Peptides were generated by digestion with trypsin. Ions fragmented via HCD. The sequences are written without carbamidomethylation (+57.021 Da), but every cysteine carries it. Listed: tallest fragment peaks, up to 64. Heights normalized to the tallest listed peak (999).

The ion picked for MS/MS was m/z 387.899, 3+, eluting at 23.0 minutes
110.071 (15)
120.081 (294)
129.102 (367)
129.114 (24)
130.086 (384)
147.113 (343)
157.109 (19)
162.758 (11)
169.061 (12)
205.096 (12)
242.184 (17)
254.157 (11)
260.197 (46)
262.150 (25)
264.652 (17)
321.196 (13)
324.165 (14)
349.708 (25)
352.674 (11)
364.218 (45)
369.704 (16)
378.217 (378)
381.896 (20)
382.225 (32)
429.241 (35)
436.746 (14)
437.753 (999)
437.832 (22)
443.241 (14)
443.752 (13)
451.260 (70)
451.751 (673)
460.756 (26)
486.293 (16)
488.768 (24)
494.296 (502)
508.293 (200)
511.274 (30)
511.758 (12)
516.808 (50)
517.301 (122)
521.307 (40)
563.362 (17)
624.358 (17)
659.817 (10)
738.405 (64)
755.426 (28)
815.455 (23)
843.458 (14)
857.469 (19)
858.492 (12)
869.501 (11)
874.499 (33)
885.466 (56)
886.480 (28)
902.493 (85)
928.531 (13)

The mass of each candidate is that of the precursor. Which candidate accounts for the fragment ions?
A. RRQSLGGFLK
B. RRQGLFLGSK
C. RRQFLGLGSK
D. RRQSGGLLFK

The answer is A. Matched b and y ions per candidate: 12 for A, 4 for B, 4 for C and 6 for D.

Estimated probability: 0.99
Peak assignments: 120.081 [imm. F]; 129.102 [y1-H2O]; 129.114 [a1]; 130.086 [y1-NH3]; 147.113 [y1]; 157.109 [b2++]; 205.096 [int GF]; 242.184 [y2-H2O]; 260.197 [y2]; 264.652 [b4++]; 321.196 [b5++]; 349.708 [b6++]; 369.704 [b7-NH3++]; 378.217 [b7++]; 381.896 [parent-H2O+++]; 382.225 [parent-NH3+++]; 443.241 [b8-NH3++]; 451.751 [b8++]; 508.293 [b9++]; 511.274 [b4-NH3]; 521.307 [y5]; 624.358 [b5-NH3]; 738.405 [b7-NH3]; 755.426 [b7]; 874.499 [a8]; 885.466 [b8-NH3]; 902.493 [b8]